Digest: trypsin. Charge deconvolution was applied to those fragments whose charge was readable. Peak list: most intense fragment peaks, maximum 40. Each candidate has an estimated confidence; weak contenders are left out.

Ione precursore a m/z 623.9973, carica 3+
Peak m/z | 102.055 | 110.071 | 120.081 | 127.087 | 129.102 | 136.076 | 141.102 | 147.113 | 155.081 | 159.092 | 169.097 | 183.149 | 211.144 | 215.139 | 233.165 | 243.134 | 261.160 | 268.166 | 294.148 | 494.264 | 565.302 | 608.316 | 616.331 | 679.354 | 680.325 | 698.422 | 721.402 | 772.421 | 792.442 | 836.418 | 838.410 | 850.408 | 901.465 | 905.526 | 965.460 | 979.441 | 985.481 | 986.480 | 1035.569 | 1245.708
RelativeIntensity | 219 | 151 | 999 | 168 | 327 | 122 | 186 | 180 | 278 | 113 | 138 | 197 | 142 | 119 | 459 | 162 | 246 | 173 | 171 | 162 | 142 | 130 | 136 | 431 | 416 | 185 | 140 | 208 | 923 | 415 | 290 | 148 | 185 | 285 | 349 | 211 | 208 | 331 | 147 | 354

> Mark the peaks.
147.11: y1+, 294.15: y2+, 494.26: y4+, 565.30: y5+, 680.33: y6+, 836.42: y8+, 965.46: y9+, 169.10: b2+, 679.35: b7+, 792.44: b8+, 905.53: b9+, 129.10: y1-H2O+, 616.33: y6-CH4SO+, 772.42: y8-CH4SO+, 901.47: y9-CH4SO+, 141.10: a2+, 608.32: internal PPGAWV, 102.06: imm. E, 159.09: imm. W

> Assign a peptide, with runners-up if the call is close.
APPGAWVLIEGVDASIM(ox)K
Confidence: 99%

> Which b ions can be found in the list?
b2, b7, b8 and b9.

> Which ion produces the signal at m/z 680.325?
The ion y6+ gives the peak at m/z 680.325; it corresponds to the last 6 residues (DASIMK), charge 1+.